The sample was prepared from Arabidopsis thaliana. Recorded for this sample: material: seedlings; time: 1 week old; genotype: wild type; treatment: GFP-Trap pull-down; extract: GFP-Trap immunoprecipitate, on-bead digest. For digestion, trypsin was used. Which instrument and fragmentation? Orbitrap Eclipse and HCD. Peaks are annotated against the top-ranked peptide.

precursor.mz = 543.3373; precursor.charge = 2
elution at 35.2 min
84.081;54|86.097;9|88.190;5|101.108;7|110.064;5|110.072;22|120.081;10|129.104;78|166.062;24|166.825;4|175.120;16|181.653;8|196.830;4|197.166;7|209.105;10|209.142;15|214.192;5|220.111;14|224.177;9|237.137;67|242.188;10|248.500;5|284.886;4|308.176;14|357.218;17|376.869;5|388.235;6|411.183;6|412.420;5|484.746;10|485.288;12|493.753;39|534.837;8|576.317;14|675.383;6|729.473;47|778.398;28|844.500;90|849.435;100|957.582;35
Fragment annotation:
| m/z | ion |
|---|---|
| 729.473 | y6 |
| 844.500 | y7 |
| 957.582 | y8 |
| 242.188 | b2 |
| 357.218 | b3 |
| 129.104 | y1-H2O |
| 224.177 | b2-H2O |
| 101.108 | a1 |
| 214.192 | a2 |
| 534.837 | prec-NH3++ |
| 84.081 | immonium K-NH3 |
| 86.097 | immonium L/I |
Possible peptides:
1) KLDQKNIVK, probability 90%
Intensity explained: 44%
Bonds covered: 3 of 8
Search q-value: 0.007